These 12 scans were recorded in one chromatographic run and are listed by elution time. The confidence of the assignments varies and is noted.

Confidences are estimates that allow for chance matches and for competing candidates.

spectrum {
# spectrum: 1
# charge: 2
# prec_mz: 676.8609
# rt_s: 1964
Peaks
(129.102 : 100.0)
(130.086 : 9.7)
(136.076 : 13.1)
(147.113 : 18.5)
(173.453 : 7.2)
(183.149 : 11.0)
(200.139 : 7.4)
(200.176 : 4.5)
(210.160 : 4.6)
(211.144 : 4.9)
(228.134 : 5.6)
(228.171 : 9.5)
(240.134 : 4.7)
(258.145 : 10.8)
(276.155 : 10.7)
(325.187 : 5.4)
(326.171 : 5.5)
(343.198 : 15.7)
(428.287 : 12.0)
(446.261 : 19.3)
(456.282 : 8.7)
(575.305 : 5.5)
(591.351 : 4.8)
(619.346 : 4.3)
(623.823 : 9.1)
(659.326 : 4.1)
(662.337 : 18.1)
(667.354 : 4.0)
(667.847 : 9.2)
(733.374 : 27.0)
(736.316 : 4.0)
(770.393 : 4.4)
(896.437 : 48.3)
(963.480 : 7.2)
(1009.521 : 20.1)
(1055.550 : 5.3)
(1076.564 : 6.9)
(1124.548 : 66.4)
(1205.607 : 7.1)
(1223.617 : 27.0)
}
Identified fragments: 147.11: y1 +K, 276.16: y2 +E, 446.26: y4 +GL, 575.31: y5 +E, 662.34: y6 +S, 733.37: y7 +A, 896.44: y8 +Y, 1009.52: y9 +I, 1124.55: y10 +D, 1223.62: y11 +V, 228.17: b2 +KV, 343.20: b3 +D, 456.28: b4 +I, 619.35: b5 +Y, 963.48: b9, 1076.56: b10 +L, 1205.61: b11 +E, 129.10: y1-H2O, 130.09: y1-NH3, 258.15: y2-H2O, 210.16: b2-H2O, 211.14: b2-NH3, 325.19: b3-H2O, 326.17: b3-NH3, 200.18: a2, 428.29: a4, 591.35: a5, 667.35: p-H2O++, 667.85: p-NH3++, 136.08: immonium Y
Candidate peptides:
  KVDIYASEGLEK picked at isotope +1: 99%
Calculated monoisotopic mass: 1350.7031 Da
Stretches of unproven order: none

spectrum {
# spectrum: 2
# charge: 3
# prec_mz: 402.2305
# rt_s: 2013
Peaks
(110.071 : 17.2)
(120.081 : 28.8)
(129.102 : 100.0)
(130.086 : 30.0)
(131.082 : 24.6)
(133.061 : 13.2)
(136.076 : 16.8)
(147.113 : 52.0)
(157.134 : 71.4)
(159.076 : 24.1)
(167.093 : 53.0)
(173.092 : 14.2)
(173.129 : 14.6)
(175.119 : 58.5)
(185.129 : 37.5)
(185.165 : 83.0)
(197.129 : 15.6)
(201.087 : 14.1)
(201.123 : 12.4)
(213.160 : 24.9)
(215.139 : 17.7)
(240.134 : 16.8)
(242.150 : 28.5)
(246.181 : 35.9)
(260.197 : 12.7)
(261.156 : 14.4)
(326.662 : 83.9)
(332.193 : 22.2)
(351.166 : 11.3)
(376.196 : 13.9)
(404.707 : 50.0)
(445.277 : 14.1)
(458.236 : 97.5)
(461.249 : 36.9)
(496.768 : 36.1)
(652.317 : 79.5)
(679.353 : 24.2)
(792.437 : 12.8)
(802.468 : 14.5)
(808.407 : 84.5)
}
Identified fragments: 175.12: y1 +R, 458.24: y4 +GPE, 652.32: y5 +H[Carbamidomethyl], 326.66: y5++, 376.20: y6++ +V, 808.41: y7 +G, 404.71: y7++, 461.25: y8++ +I, 496.77: y9++ +A, 213.16: b2 +VL, 185.17: a2, 157.13: int LA-CO, 185.13: int LA, 242.15: int AIG, 110.07: immonium H
Candidate peptides:
  VLAIGVH[Carbamidomethyl]GPER: 75%

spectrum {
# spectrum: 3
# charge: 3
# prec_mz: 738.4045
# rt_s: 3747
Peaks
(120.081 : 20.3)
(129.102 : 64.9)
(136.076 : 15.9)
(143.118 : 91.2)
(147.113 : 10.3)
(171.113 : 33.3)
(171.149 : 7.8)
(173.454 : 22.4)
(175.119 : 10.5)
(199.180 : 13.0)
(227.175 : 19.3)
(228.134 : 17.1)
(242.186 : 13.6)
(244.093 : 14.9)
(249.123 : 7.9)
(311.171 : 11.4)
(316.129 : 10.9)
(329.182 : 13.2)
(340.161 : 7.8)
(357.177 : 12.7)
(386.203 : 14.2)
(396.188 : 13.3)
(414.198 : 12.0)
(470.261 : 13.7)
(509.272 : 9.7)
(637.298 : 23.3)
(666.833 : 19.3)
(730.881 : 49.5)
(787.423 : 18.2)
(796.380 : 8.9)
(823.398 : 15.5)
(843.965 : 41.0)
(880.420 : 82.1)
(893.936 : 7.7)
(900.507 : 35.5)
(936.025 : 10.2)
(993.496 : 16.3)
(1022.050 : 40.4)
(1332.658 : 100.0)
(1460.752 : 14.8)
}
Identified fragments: 175.12: y1 +R, 637.30: y5, 823.40: y7 +SV, 880.42: y8 +G, 993.50: y9 +I, 1332.66: y12 +PNQ, 666.83: y12++, 1460.75: y13 +K, 730.88: y13++, 787.42: y14++ +I, 843.97: y15++ +L, 900.51: y16++ +I, 936.03: y17++ +A, 1022.05: y19++ +GN[Deamidated], 171.11: b2 +GI, 228.13: b3 +G, 414.20: b5 +N[Deamidated]A, 396.19: b5-H2O, 509.27: b6-H2O, 143.12: a2, 386.20: a5, 199.18: int IL-CO, 227.18: int IL, 242.19: int IK, 244.09: int GN[Deamidated]A, 340.16: int PNQ, 357.18: int IGN[Deamidated]A
Candidate peptides:
  GIGN[Deamidated]AILIKPNQIGSVTETMR: 90%
Calculated monoisotopic mass: 2212.1886 Da
Precursor error: +1.4 ppm
Stretches of unproven order: G1-I2, P10-Q12, S15-V16, T17-M20

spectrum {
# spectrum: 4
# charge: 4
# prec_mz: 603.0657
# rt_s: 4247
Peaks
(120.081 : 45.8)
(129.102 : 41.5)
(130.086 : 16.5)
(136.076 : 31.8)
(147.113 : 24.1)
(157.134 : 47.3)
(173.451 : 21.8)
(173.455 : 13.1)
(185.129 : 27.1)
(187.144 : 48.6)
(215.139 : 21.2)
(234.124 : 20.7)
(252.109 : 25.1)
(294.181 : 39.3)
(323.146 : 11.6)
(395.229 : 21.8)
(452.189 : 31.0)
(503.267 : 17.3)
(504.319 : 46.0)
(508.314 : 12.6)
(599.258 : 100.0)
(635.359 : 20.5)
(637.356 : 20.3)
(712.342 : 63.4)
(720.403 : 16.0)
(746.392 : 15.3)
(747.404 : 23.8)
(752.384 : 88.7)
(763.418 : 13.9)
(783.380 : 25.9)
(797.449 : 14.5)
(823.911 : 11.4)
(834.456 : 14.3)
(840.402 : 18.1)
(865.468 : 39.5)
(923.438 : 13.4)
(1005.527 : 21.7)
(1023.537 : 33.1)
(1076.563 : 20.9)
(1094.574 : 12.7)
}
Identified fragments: 147.11: y1 +K, 294.18: y2 +F, 504.32: y4 +PL, 635.36: y5 +M, 763.42: y6 +Q, 834.46: y7 +A, 185.13: b2 +AL, 823.91: b15++, 129.10: y1-H2O, 130.09: y1-NH3, 746.39: y6-NH3, 157.13: a2, 120.08: immonium F
Candidate peptides:
  ALESEKDEFKN[Deamidated]GLLAQMPLFK: 75%

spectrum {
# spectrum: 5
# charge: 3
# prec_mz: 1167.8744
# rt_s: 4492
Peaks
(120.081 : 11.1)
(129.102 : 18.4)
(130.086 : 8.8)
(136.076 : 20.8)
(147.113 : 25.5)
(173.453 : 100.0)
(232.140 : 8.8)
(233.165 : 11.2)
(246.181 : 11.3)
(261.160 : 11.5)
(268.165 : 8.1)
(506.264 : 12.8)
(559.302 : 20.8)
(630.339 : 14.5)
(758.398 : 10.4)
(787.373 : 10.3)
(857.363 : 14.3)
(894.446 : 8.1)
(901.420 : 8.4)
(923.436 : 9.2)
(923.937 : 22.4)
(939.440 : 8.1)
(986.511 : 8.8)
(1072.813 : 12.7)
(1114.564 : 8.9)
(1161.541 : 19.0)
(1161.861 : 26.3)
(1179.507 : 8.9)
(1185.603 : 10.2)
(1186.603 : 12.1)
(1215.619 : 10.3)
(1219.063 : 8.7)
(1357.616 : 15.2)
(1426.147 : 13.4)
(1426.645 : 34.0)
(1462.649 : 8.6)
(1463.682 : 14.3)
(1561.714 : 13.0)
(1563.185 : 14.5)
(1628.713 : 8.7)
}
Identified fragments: 147.11: y1 +K, 246.18: y2 +V, 506.26: y4 +EM, 1462.65: y11, 1561.71: y12 +V, 894.45: y14++ +LI, 1161.54: y19++, 1219.06: y20++ +D, 1357.62: y22++ +NY, 1426.15: y23++ +H, 787.37: b7, 901.42: b8 +N, 1179.51: b10 +YD, 857.36: b15++, 129.10: y1-H2O, 130.09: y1-NH3, 923.44: y7-NH3, 268.17: b3-H2O, 1161.86: p-NH3+++, 120.08: immonium F, 136.08: immonium Y, 1426.65: y23++ 13C
Candidate peptides:
  ATLSNYHNYDAANYDLIVC[Carbamidomethyl]FTNRYDEMVK picked at isotope +1: 90%
Calculated monoisotopic mass: 3499.5813 Da
Stretches of unproven order: A1-Y6, A11-D15, C19-D25, E26-M27

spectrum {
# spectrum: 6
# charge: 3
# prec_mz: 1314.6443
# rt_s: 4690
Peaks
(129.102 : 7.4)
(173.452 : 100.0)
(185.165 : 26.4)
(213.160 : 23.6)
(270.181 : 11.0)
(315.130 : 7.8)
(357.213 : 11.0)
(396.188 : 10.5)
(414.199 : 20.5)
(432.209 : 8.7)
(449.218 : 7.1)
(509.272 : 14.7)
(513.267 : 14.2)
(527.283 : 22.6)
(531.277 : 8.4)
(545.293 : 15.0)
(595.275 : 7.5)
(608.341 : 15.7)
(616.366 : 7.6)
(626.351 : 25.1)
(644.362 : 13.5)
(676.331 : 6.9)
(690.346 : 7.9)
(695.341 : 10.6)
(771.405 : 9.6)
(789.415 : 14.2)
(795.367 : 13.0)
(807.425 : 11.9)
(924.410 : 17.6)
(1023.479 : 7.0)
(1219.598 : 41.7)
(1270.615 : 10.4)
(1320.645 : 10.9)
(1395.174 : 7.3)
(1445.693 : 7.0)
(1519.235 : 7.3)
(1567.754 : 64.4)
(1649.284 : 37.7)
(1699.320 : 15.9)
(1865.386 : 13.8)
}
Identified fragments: 449.22: y5, 795.37: y9, 924.41: y10 +E, 1023.48: y11 +V, 1219.60: y13 +PV, 1320.65: y14 +T, 1395.17: y28++, 1445.69: y29++ +T, 1519.24: y30++ +F, 1567.75: y31++ +P, 1649.28: y32++ +Y, 213.16: b2 +IV, 270.18: b3 +G, 357.21: b4 +S, 545.29: b6 +ST, 644.36: b7 +V, 807.43: b8 +Y, 129.10: y1-H2O, 527.28: b6-H2O, 626.35: b7-H2O, 789.42: b8-H2O, 185.17: a2, 616.37: a7, 695.34: int PFTSYV
Candidate peptides:
  IVGSSTVYPFTSYVAEEFKATTGNATPVVESTGTGGGMK picked at isotope +1: 90%
Calculated monoisotopic mass: 3939.9088 Da
Stretches of unproven order: I1-V2, S5-T6, S12-A25, P27-V28, S31-T34, G35-K39

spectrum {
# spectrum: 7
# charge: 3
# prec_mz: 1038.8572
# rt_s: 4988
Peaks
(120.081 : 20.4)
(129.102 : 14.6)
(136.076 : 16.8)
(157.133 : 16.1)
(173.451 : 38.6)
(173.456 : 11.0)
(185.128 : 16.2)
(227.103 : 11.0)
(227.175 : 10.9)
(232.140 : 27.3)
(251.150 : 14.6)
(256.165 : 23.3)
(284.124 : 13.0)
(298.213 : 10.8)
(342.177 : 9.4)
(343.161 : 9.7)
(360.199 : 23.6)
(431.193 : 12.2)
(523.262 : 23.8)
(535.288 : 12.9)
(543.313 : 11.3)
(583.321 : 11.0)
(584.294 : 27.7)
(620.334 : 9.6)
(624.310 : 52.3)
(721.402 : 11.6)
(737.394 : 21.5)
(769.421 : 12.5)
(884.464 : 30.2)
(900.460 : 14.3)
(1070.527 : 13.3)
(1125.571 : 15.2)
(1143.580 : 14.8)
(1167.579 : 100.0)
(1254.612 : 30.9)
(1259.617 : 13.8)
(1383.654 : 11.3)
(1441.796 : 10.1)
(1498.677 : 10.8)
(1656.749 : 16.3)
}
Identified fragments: 232.14: y2 +GR, 360.20: y3 +Q, 523.26: y4 +Y, 624.31: y5 +T, 737.39: y6 +I, 884.46: y7 +F, 1070.53: y9 +GE, 1167.58: y10 +P, 584.29: y10++, 1254.61: y11 +S, 1383.65: y12 +E, 1498.68: y13 +D, 1656.75: y15 +GT, 185.13: b2 +AL, 256.17: b3 +A, 583.32: b7, 769.42: b9 +SV, 157.13: a2, 227.18: int LL, 284.12: int PGE, 298.21: int LLA, 431.19: int PGEF, 120.08: immonium F, 136.08: immonium Y
Candidate peptides:
  ALAAGAQSVM[Oxidation]VGSLLAGTDESPGEFITYQGR picked at isotope +2: 90%
Calculated monoisotopic mass: 3111.5183 Da
Stretches of unproven order: A1-L2, A4-Q7, S8-V9, M10-A16, G17-T18, G23-E24, G30-R31

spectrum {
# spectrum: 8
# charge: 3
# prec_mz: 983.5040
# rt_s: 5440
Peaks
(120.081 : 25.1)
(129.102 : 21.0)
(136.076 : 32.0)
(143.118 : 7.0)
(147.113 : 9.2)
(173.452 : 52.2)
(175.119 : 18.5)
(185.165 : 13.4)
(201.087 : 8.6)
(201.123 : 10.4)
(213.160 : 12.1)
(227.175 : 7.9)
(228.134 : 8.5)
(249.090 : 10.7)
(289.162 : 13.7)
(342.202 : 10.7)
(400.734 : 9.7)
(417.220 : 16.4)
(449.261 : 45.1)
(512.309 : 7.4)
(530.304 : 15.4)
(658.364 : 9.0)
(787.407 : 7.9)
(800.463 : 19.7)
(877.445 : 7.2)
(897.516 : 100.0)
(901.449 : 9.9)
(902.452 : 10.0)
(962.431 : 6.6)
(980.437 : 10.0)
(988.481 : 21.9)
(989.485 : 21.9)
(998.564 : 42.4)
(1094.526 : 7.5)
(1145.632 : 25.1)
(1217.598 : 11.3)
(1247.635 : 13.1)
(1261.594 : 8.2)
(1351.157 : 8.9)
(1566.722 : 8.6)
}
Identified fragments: 175.12: y1 +R, 800.46: y8, 400.73: y8++, 897.52: y9 +P, 449.26: y9++, 998.56: y10 +T, 1145.63: y11 +F, 213.16: b2 +VI, 512.31: b5 +LDA, 787.41: b8 +M[Oxidation]GA, 185.17: a2, 201.12: int SL, 227.18: int IL, 342.20: int ILD, 120.08: immonium F
Candidate peptides:
  VILDAM[Oxidation]GADSLLGNGDMLFTPPGTSGLIR picked at isotope +1: 70%
  VILDAMGADSLLGNGDM[Oxidation]LFTPPGTSGLIR picked at isotope +1: 15%

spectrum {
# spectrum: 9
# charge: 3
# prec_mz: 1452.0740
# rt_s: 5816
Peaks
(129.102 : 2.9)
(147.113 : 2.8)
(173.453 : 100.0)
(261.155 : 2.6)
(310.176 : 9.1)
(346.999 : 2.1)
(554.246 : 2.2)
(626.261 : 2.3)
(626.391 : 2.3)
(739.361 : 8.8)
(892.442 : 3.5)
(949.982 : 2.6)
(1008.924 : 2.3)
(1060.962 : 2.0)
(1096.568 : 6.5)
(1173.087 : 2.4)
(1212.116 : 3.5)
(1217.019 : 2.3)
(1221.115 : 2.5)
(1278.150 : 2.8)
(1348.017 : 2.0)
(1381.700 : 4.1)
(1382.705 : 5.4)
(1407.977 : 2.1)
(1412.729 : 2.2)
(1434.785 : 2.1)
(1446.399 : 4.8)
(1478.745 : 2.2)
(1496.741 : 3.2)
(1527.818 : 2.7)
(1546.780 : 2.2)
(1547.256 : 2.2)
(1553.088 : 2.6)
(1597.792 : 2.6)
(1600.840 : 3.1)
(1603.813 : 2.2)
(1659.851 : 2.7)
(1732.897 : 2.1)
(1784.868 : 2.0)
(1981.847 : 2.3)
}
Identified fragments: 147.11: y1 +K, 310.18: y2 +Y, 554.25: y4 +ED, 739.36: y6 +GK, 1096.57: y9 +PFI, 1381.70: y12 +PTS, 1496.74: y13 +N[Deamidated], 1597.79: y14 +T, 892.44: y15++ +W, 1221.12: y21++, 1546.78: y27++, 1659.85: y29++ +IL, 1173.09: b21++, 129.10: y1-H2O, 1382.71: b12-NH3, 1446.40: p-NH3+++
Candidate peptides:
  VNTNTYTEIILHSISNISQDTILWTN[Deamidated]PTSPFIGKEDYK: 85%
Calculated monoisotopic mass: 4353.1693 Da
Precursor error: +7.1 ppm
Stretches of unproven order: V1-I9, H12-I17, S18-T21, P27-S29, P30-I32, G33-K34, E35-D36

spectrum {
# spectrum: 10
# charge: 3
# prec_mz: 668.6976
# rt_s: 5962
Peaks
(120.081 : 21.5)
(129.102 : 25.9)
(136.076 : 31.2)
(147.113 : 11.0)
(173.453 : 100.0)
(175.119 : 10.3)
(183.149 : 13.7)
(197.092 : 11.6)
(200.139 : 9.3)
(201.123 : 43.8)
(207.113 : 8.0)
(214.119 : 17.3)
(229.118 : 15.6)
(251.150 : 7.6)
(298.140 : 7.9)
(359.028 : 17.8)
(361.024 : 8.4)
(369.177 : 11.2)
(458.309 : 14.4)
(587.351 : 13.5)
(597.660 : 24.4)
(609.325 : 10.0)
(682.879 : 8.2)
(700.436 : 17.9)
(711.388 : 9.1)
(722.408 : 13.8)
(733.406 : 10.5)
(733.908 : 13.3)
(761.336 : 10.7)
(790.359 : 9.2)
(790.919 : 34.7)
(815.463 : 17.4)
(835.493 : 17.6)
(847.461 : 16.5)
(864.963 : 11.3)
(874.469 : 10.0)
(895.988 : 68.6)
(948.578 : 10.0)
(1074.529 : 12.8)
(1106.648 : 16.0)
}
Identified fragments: 175.12: y1 +R, 458.31: y4 +AVI, 587.35: y5 +E, 700.44: y6 +L, 815.46: y7 +D, 722.41: y13++, 790.92: y14++ +D[Cation:Na], 847.46: y15++ +L, 895.99: y16++ +P, 597.66: y16+++, 214.12: b2 +VN, 197.09: b2-NH3, 120.08: immonium F
Candidate peptides:
  VNPLDTPFGLLDLEAVIR, carrying a sodium ion in place of a proton (+21.982 Da) at an undetermined site: 90%

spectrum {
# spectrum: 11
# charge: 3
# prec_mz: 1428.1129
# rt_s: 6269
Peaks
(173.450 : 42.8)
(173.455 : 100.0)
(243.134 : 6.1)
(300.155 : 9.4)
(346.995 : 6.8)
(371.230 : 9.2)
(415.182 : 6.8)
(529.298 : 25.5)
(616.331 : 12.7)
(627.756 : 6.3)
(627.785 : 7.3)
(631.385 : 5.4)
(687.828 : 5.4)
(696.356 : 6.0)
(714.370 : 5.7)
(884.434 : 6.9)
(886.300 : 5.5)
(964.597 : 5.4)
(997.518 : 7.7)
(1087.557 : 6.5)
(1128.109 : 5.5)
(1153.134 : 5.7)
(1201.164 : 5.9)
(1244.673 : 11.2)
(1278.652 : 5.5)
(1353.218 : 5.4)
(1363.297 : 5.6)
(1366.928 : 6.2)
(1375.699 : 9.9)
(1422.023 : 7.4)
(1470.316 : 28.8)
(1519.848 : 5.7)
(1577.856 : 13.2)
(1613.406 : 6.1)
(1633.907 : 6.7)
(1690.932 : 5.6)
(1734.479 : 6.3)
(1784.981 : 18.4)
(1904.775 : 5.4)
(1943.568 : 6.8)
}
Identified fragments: 529.30: y5, 616.33: y6 +S, 1087.56: y10, 1201.16: y22++, 1244.67: y23++ +S, 1470.32: y27++, 1519.85: y28++ +V, 1633.91: y30++ +LD, 243.13: b2 +IE, 300.16: b3 +G, 714.37: b7, 696.36: b7-H2O, 884.43: b9-H2O, 997.52: b10-H2O, 415.18: int EGVE
Candidate peptides:
  IEGVESVTSLLDVPLLQSPPRPIQELIGNVQTLESPGIDK picked at isotope +1: 85%
Calculated monoisotopic mass: 4280.3155 Da
Stretches of unproven order: I1-E2, V4-V7, T8-L10, L11-D12, P14-Q17, P19-V30, Q31-E34, P36-K40

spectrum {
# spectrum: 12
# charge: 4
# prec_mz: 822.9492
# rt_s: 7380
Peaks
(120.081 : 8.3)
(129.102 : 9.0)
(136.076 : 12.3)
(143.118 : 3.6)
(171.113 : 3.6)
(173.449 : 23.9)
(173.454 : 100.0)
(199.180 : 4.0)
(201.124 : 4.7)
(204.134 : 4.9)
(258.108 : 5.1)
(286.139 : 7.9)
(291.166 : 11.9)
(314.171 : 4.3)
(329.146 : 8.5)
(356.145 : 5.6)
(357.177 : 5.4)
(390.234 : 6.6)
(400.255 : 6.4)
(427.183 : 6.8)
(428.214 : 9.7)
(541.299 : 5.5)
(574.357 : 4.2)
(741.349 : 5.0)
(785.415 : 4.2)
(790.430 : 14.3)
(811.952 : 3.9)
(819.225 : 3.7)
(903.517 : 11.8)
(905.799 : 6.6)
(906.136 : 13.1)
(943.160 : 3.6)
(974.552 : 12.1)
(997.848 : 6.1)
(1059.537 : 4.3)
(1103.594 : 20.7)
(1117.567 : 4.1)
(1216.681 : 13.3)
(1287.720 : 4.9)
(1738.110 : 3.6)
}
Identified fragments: no ion series assigned
Candidate peptides: no confident match

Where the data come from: Species in the dataset: Sulfurospirillum multivorans and Sulfurospirillum cavolei NBRC 109482. Proteomics of Sulfurospirillum multivorans and Sulfurospirillum cavolei to study fermentative hydrogen production. Cells were grown on pyruvate alone (fermentation) or pyruvate with fumarate as electron acceptor (respiration), and their proteomes were compared to identify the hydrogenase and enzymes involved in fermentation. Sample details: material: cells; extract: crude extract, short SDS gel cleanup. The protease used was trypsin. MS/MS on Orbitrap Fusion, fragmentation by HCD.